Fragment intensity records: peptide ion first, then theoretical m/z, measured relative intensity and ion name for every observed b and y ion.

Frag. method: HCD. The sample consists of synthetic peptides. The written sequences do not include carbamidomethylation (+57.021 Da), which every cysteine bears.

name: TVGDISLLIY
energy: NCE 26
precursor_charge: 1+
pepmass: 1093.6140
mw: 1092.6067
msms:
- [201.123, 7, "b2"]
- [295.165, 5, "y2"]
- [373.172, 25, "b4"]
- [486.256, 36, "b5"]
- [521.333, 4, "y4"]
- [573.288, 18, "b6"]
- [686.372, 60, "b7"]
- [799.456, 100, "b8"]
- [912.540, 53, "b9"]

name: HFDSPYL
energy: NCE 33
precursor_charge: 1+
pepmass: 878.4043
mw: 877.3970
msms:
- [285.135, 100, "b2"]
- [295.165, 10, "y2"]
- [392.218, 31, "y3"]
- [400.162, 41, "b3"]
- [479.250, 9, "y4"]
- [487.194, 64, "b4"]
- [584.246, 8, "b5"]
- [747.310, 15, "b6"]

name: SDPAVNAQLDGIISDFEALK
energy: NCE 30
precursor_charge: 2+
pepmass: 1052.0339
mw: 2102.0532
msms:
- [147.113, 25, "y1"]
- [260.197, 20, "y2"]
- [300.119, 29, "b3"]
- [331.234, 23, "y3"]
- [371.156, 100, "b4"]
- [460.277, 16, "y4"]
- [470.225, 98, "b5"]
- [584.267, 19, "b6"]
- [607.345, 46, "y5"]
- [655.305, 47, "b7"]
- [722.372, 19, "y6"]
- [783.363, 22, "b8"]
- [809.404, 97, "y7"]
- [896.447, 11, "b9"]
- [922.488, 77, "y8"]
- [951.004, 29, "y18(2+)"]
- [1092.594, 70, "y10"]
- [1207.620, 74, "y11"]
- [1320.705, 64, "y12"]
- [1448.763, 25, "y13"]
- [1519.800, 30, "y14"]
- [1633.843, 40, "y15"]

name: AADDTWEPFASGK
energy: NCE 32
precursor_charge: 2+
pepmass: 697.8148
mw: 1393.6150
msms:
- [143.081, 26, "b2"]
- [147.113, 3, "y1"]
- [204.134, 10, "y2"]
- [258.108, 14, "b3"]
- [291.166, 24, "y3"]
- [362.203, 18, "y4"]
- [373.135, 9, "b4"]
- [474.183, 11, "b5"]
- [509.272, 6, "y5"]
- [606.325, 100, "y6"]
- [660.262, 2, "b6"]
- [735.367, 24, "y7"]
- [789.305, 1, "b7"]
- [921.446, 23, "y8"]
- [1022.494, 10, "y9"]
- [1137.521, 6, "y10"]
- [1252.548, 8, "y11"]

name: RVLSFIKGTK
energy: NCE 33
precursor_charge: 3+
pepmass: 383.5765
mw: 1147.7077
msms:
- [147.113, 28, "y1"]
- [217.142, 4, "y4(2+)"]
- [248.160, 16, "y2"]
- [256.177, 39, "b2"]
- [273.684, 4, "y5(2+)"]
- [305.182, 83, "y3"]
- [347.218, 2, "y6(2+)"]
- [369.261, 39, "b3"]
- [390.734, 1, "y7(2+)"]
- [433.277, 66, "y4"]
- [451.285, 6, "b8(2+)"]
- [456.293, 100, "b4"]
- [501.808, 3, "b9(2+)"]
- [546.361, 29, "y5"]
- [603.361, 97, "b5"]
- [693.429, 7, "y6"]
- [716.445, 21, "b6"]
- [780.461, 4, "y7"]
- [844.540, 2, "b7"]

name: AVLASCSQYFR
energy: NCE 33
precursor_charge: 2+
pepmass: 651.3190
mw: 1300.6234
msms:
- [171.113, 63, "b2"]
- [175.119, 11, "y1"]
- [284.197, 42, "b3"]
- [322.187, 10, "y2"]
- [355.234, 6, "b4"]
- [430.690, 4, "y6(2+)"]
- [442.266, 2, "b5"]
- [474.206, 6, "y7(2+)"]
- [485.251, 11, "y3"]
- [509.724, 2, "y8(2+)"]
- [566.266, 3, "y9(2+)"]
- [613.309, 9, "y4"]
- [700.341, 29, "y5"]
- [860.372, 31, "y6"]
- [947.404, 100, "y7"]
- [1018.441, 89, "y8"]
- [1131.525, 44, "y9"]

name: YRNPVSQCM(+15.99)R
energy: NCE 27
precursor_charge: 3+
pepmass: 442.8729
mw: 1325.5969
msms:
- [175.119, 2, "y1"]
- [266.137, 10, "b4(2+)"]
- [315.672, 2, "b5(2+)"]
- [320.172, 2, "b2"]
- [322.154, 2, "y2"]
- [349.141, 3, "y5(2+)"]
- [359.188, 4, "b6(2+)"]
- [434.215, 100, "b3"]
- [482.185, 11, "y3"]
- [531.267, 3, "b4"]
- [610.244, 9, "y4"]
- [630.336, 9, "b5"]
- [697.276, 72, "y5"]
- [717.368, 2, "b6"]

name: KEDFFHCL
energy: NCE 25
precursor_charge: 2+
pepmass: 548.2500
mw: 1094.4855
msms:
- [132.102, 21, "y1"]
- [258.145, 11, "b2"]
- [292.133, 100, "y2"]
- [373.172, 15, "b3"]
- [402.687, 19, "b6(2+)"]
- [429.191, 44, "y3"]
- [482.703, 89, "b7(2+)"]
- [520.240, 10, "b4"]
- [576.260, 15, "y4"]
- [667.309, 18, "b5"]
- [723.328, 20, "y5"]
- [804.367, 83, "b6"]
- [838.355, 49, "y6"]
- [967.398, 71, "y7"]

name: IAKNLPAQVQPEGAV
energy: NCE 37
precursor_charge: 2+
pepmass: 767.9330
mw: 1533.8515
msms:
- [118.086, 19, "y1"]
- [185.128, 10, "b2"]
- [189.123, 12, "y2"]
- [246.145, 7, "y3"]
- [313.223, 9, "b3"]
- [375.187, 7, "y4"]
- [418.753, 6, "b8(2+)"]
- [427.266, 39, "b4"]
- [468.287, 2, "b9(2+)"]
- [472.240, 100, "y5"]
- [540.350, 43, "b5"]
- [600.299, 5, "y6"]
- [708.440, 11, "b7"]
- [836.499, 21, "b8"]
- [935.567, 12, "b9"]
- [995.516, 3, "y10"]
- [1063.626, 13, "b10"]

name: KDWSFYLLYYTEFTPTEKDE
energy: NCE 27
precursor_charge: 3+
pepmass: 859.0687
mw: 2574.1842
msms:
- [148.060, 17, "y1"]
- [263.087, 9, "y2"]
- [359.666, 22, "y6(2+)"]
- [391.182, 22, "y3"]
- [410.190, 14, "y7(2+)"]
- [517.241, 6, "b4"]
- [520.225, 9, "y4"]
- [527.274, 7, "b8(2+)"]
- [664.309, 7, "b5"]
- [680.301, 5, "y11(2+)"]
- [690.337, 8, "b10(2+)"]
- [718.325, 100, "y6"]
- [740.861, 8, "b11(2+)"]
- [819.373, 36, "y7"]
- [827.372, 16, "b6"]
- [929.440, 15, "b14(2+)"]
- [940.456, 32, "b7"]
- [966.441, 43, "y8"]
- [1028.491, 6, "b16(2+)"]
- [1053.540, 58, "b8"]
- [1095.484, 14, "y9"]
- [1196.532, 24, "y10"]
- [1214.573, 10, "b19(2+)"]
- [1216.604, 36, "b9"]
- [1359.595, 9, "y11"]
- [1379.667, 6, "b10"]